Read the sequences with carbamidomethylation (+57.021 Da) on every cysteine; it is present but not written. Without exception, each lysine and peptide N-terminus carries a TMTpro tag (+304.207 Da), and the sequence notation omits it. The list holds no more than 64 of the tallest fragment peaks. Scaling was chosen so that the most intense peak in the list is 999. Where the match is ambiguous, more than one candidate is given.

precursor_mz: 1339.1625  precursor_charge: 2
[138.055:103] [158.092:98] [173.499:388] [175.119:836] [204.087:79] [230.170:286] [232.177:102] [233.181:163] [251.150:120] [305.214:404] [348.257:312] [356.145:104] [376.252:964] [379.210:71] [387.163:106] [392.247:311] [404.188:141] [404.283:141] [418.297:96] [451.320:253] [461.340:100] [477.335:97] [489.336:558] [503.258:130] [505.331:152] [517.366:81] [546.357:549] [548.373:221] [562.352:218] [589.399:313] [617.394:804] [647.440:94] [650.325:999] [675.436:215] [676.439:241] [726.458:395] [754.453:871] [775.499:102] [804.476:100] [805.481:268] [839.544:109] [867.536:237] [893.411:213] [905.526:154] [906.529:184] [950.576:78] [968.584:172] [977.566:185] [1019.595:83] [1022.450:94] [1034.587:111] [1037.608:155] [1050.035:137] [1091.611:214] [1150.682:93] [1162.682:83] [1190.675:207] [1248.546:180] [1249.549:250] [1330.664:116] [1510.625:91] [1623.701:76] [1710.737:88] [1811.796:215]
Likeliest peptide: ALGAHLTSICTPEEQDFVNDR (high)
Chemical formula: C108[13C]7H182N30[15N]2O39S | Theoretical neutral mass: 2676.3138 Da | Precursor mass error: -1.3 ppm | Intensity explained: 63% | Bonds covered: 14 of 20 | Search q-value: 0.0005 | From protein: Brevican core protein (Bcan, P55068) | Observed mass: 2676.310 Da | Stretches of unproven order: S8-T11, P12-E13, Q15-D16, N19-D20
Fragment ions: 175.119 [y1 +R], 404.188 [y3 +ND], 503.258 [y4 +V], 650.325 [y5 +F], 893.411 [y7 +QD], 1022.450 [y8 +E], 1248.546 [y10 +PE], 376.252 [b1 +A], 489.336 [b2 +L], 546.357 [b3 +G], 617.394 [b4 +A], 754.453 [b5 +H], 867.536 [b6 +L], 968.584 [b7 +T], 158.092 [y1-NH3], 387.163 [y3-NH3], 950.576 [b7-H2O], 1037.608 [b8-H2O], 1150.682 [b9-H2O], 348.257 [a1], 461.340 [a2], 589.399 [a4], 726.458 [a5], 839.544 [a6], 251.150 [HL internal], 356.145 [PEE internal], 379.210 [LGAH internal], 305.214 [cleaved tag], 1249.549 [y10+i]

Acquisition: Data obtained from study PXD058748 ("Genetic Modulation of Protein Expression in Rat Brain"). Organism(s): Rattus norvegicus. Enzyme: trypsin. The mass spectrometer used was Orbitrap Fusion, with HCD as the fragmentation method.